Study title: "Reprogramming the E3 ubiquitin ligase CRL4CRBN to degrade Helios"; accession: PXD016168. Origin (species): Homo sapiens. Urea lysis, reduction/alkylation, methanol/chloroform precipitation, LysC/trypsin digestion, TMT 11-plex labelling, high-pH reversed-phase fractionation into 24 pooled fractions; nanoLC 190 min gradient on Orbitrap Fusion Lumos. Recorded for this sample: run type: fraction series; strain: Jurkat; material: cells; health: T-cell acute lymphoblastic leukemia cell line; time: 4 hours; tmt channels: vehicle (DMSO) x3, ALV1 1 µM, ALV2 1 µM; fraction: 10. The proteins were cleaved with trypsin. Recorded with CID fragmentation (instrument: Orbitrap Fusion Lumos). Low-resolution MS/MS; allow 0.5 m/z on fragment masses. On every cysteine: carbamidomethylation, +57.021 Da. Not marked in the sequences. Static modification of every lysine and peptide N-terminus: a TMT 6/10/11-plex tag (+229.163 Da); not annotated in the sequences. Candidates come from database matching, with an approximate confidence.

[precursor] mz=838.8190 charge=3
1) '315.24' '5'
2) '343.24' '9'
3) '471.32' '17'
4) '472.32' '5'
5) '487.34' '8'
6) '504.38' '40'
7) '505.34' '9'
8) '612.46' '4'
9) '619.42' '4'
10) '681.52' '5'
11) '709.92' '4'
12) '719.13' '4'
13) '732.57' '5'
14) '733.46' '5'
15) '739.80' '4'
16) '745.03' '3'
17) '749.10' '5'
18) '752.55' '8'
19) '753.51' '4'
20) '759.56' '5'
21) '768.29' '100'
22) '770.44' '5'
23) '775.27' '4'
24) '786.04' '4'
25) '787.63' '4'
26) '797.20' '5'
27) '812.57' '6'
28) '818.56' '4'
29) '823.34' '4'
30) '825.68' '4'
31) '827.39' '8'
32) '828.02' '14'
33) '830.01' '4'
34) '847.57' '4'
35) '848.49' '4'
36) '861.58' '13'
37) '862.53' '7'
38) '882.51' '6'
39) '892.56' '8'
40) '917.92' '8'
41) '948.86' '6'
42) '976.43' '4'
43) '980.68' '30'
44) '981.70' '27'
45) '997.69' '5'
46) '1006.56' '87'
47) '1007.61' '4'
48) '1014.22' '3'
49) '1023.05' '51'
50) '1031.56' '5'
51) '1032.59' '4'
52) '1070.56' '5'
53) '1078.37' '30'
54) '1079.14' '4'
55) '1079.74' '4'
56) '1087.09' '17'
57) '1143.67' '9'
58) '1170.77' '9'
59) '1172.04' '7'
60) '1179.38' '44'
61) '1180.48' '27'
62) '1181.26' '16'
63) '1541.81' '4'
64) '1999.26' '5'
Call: IQPLAIDGGSKDEIDQK - 99%
Elemental formula: C102[13C]12H191N24[15N]3O35; Share of listed intensity explained: 63%; Bond coverage: 11 of 16; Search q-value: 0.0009; Source protein: DNA repair and recombination protein RAD54-like (RAD54L, Q92698); Residues: 238-254; Taxon: Homo sapiens; Residues the ladder does not order: P3-L4, G8-K11, Q16-K17
Fragment ions:
315.24,a1+
343.24,b1+
471.32,b2+
472.32,b2+ iso1
487.34,y2-NH3+
504.38,y2+
505.34,y2+ iso1
619.42,y3+
681.52,b4+
732.57,y4+
752.55,b5+
753.51,b5+ iso1
768.29,y10++
818.56,b12-H2O++
825.68,y11++
847.57,b6-H2O+
848.49,b6-NH3+
861.58,y5+
862.53,y5+ iso1
917.92,y13++
948.86,b14++
976.43,y6+
980.68,b7+
1006.56,b15++
1023.05,y15++
1078.37,y16-NH3++
1087.09,y16++